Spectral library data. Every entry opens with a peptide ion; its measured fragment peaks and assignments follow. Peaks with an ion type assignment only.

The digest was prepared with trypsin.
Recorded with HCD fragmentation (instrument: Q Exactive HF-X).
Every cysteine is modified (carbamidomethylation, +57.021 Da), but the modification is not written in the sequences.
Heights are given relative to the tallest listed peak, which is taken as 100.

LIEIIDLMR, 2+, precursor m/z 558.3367
175.122 8 y1
199.183 100 a2
215.142 9 int IE-CO
227.179 40 b2
243.137 7 int IE
306.163 3 y2
356.223 20 b3
419.250 17 y3
534.278 19 y4
647.363 31 y5
760.449 29 y6
871.478 8 y7-H2O
889.493 90 y7
1002.574 6 y8
How sure: 0.99